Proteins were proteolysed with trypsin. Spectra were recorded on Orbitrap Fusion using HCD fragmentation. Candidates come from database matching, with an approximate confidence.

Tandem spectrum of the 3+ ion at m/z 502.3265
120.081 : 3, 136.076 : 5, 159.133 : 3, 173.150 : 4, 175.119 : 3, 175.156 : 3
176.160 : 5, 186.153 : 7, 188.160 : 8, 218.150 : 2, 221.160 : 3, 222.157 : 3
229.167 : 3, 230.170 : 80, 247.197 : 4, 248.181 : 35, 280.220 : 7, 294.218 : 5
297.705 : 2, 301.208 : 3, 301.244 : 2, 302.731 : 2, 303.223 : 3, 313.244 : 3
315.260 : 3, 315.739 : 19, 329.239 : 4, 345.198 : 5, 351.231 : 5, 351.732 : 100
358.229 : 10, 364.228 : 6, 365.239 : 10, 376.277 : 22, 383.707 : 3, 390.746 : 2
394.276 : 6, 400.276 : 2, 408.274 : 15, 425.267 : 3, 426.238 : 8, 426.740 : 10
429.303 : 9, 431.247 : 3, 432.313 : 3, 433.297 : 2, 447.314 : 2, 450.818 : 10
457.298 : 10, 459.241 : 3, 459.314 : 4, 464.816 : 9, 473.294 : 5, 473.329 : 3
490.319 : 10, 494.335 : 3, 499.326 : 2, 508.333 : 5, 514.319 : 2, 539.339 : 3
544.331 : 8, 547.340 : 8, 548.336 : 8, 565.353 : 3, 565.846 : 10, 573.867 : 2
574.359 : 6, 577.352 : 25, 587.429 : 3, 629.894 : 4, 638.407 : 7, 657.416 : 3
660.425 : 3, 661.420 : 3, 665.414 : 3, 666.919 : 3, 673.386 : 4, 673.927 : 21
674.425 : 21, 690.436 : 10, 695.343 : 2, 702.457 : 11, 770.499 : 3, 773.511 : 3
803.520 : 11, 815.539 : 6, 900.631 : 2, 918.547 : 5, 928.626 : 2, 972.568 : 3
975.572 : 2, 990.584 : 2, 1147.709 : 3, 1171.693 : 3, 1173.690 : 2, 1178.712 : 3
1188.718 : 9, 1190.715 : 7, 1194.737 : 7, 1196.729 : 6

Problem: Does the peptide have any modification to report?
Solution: Yes, this peptide has a TMT 6/10/11-plex tag on the N-terminus, a TMT 6/10/11-plex tag on K1 and a TMT 6/10/11-plex tag on K7.

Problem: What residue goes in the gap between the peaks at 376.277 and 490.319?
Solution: With a residue mass of 114.043, asparagine (N) matches the gap of 114.042.

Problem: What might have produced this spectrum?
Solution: (tmt)-K(tmt)DLLSNK(tmt)
Posterior probability: 99%

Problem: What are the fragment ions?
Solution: b2++ 351.732 | tag ion 230.170 | y3 577.352 | y1 376.277 | b3++ 408.274 | y5 803.520 | b2 702.457 | y4 690.436 | y2 490.319 | b4++ 464.816 | b3 815.539 | y6 918.547 | y2-NH3 473.294 | b5++ 508.333 | b1++ 294.218 | b6++ 565.353 | b1 587.429 | a4 900.631 | b4 928.626 | b5-H2O++ 499.326

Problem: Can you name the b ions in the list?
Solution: b1, b2, b3, b4, b5 and b6.

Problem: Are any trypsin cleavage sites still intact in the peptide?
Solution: The sequence shows 1: after K1.

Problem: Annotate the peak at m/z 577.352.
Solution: The ion y3 accounts for m/z 577.352: the last 3 residues (SNK), charge 1+.